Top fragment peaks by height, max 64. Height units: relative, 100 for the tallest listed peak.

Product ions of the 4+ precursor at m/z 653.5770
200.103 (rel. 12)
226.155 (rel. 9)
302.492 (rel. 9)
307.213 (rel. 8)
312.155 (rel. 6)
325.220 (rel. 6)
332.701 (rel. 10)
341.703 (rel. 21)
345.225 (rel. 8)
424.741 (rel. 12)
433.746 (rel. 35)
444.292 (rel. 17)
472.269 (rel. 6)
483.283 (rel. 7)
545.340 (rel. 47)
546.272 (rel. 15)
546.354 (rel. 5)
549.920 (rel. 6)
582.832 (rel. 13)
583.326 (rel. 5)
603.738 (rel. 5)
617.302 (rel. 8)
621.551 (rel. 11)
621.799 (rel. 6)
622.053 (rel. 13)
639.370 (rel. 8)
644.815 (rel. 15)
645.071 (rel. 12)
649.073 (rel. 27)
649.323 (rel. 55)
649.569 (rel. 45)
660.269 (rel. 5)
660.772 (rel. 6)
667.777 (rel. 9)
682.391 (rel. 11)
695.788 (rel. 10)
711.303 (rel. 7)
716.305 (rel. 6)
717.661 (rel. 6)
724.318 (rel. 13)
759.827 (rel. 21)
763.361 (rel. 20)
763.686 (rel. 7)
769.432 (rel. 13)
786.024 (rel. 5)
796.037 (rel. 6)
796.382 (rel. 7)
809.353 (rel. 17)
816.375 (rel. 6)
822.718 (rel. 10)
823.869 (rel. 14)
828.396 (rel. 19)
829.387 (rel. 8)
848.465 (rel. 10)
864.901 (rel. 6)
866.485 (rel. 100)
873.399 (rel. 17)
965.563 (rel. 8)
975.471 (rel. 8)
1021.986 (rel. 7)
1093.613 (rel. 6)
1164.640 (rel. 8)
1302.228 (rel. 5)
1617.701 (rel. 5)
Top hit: KPVDEYKDC[Cysteinyl]HLAQVPSHTVVAR, 85% / another sequence or form, 15%
Formula: C112H179N33O35S2; Calculated mass: 2610.2683 Da; Precursor error: +4.1 ppm; Matched intensity: 74%; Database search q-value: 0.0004; Source protein: Serotransferrin (TF, P02787); Residues: 252-273
Marked peaks:
- 200.103: internal AQ
- 226.155: b2
- 307.213: b3-H2O
- 312.155: internal PVD
- 325.220: b3
- 332.701: y6-H2O^2+
- 341.703: y6^2+
- 345.225: y3
- 424.741: y8-H2O^2+
- 433.746: y8^2+
- 444.292: y4
- 472.269: y13^3+
- 483.283: y9^2+
- 545.340: y5
- 546.272: y14^3+
- 582.832: y11^2+
- 621.551: y21^4+
- 621.799: y21^4+ isotope
- 622.053: y21^4+ 2nd isotope
- 639.370: y12^2+
- 649.073: precursor-H2O^4+
- 649.323: precursor-NH3^4+
- 649.569: precursor-NH3^4+ isotope
- 667.777: b10^2+
- 682.391: y6
- 724.318: b11^2+
- 769.432: y7
- 796.037: y20^3+
- 823.869: b13^2+
- 828.396: y21^3+
- 848.465: y8-H2O
- 866.485: y8
- 873.399: b14^2+
- 965.563: y9
- 975.471: b8
- 1021.986: y17^2+
- 1093.613: y10
- 1164.640: y11

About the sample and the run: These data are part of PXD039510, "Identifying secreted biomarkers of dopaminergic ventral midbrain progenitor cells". Sample organism: Homo sapiens. Protease for the digest: trypsin. The method of fragmentation was HCD.